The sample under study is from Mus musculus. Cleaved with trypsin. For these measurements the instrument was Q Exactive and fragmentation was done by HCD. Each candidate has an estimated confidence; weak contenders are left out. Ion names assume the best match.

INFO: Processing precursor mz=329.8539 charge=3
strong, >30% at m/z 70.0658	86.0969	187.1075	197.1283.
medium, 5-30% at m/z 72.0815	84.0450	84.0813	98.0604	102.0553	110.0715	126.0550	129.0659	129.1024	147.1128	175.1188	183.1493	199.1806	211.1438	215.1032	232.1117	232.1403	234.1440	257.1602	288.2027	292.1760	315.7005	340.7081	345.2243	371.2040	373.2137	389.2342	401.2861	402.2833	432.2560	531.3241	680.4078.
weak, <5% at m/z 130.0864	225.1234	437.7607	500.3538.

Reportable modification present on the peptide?
None.

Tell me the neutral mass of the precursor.
In daltons, 986.540, from (m/z − 1.00728) × 3.

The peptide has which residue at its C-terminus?
The residue is lysine (K).

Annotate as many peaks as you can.
y1	147.11
y3	402.28
y4	531.32
y5^2	315.70
y6^2	373.21
y1-H2O	129.10
y1-NH3	130.09
y4-H2O^2	257.16
b2-H2O	225.12
a1	102.06
imm V	72.08
imm E-H2O	84.05
imm K-NH3	84.08
imm L/I	86.10

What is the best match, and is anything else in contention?
* EIDVEVRK, very high, 99%

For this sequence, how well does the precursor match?
The calculated value is m/z 329.8538, and the resulting error is +0.2 ppm.